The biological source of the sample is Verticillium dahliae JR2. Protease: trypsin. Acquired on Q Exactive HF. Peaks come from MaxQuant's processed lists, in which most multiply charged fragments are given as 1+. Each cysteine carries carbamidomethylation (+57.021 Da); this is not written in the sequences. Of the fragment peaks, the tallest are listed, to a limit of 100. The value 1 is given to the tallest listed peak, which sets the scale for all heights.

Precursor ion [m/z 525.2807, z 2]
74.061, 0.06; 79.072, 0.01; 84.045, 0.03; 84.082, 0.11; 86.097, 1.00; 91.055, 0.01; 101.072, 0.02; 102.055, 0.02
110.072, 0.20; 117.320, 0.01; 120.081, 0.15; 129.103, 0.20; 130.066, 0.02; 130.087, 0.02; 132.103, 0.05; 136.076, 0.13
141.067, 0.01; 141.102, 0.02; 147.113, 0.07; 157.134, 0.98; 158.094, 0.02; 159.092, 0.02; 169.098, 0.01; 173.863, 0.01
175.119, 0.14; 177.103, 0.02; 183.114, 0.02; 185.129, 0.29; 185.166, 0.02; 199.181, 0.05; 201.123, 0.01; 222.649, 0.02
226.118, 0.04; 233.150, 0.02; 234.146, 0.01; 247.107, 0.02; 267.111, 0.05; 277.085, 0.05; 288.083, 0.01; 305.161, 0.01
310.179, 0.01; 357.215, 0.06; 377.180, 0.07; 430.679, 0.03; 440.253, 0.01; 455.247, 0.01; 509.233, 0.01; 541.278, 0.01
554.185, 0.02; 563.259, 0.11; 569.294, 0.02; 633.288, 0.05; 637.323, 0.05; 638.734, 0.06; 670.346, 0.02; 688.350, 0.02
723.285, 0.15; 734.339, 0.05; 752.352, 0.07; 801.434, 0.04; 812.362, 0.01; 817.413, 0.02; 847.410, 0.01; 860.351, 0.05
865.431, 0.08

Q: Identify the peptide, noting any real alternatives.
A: AILDKM[Oxidation]ETL [confident, 99%]

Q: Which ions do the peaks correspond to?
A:
86.097 → imm L/I
157.134 → a2
185.129 → b2
84.082 → imm K-17
865.431 → y7
752.352 → y6
357.215 → internal LDK
74.061 → imm T
637.323 → y5
132.103 → y1
734.339 → y6-18
277.085 → internal M[Oxidation]E
801.434 → y7-64
84.045 → imm E-18
688.350 → y6-64
233.150 → y2
102.055 → imm E
817.413 → b7
509.233 → y4

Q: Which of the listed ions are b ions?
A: b2 and b7.